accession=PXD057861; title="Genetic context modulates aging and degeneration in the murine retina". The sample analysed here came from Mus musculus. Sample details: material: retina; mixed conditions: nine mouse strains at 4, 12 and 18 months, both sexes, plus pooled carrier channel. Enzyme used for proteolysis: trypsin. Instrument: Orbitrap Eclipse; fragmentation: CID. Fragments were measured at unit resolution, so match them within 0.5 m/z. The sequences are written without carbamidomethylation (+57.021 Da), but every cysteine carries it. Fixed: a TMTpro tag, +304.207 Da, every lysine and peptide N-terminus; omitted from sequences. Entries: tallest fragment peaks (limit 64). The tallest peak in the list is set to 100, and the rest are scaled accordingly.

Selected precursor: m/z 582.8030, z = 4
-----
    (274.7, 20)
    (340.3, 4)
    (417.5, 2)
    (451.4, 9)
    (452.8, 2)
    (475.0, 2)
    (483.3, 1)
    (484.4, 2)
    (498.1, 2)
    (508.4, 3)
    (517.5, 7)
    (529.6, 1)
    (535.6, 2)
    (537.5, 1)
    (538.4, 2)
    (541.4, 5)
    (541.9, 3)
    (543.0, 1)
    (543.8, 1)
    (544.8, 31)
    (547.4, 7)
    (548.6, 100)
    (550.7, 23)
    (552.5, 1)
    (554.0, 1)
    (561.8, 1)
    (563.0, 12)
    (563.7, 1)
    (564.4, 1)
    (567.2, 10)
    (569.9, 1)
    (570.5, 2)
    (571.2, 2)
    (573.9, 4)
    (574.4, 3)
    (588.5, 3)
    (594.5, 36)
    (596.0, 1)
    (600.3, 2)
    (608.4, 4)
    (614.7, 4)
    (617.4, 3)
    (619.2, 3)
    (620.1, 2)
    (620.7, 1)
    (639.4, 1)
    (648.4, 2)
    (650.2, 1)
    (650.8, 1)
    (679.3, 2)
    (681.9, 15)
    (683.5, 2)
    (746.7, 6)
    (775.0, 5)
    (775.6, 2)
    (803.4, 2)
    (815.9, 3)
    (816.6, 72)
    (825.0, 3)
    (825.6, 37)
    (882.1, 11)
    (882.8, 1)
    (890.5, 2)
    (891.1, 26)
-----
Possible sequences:
  LMHM[+15.9949]ADTIEEGTMPK [0.55]
  LM[+15.9949]HMADTIEEGTMPK [0.40]
Organism: Mus musculus; Precursor neutral mass: 2327.183 Da
Explained peaks, taking the likeliest candidate:
274.7,y2++
340.3,y3++
451.4,y1+
548.6,y7++ or y2+
617.4,b8++
681.9,b9++
775.0,b11++
816.6,b12-H2O++
825.6,b12++
882.1,b13-H2O++ or y13-NH3++
890.5,y13++
891.1,b13++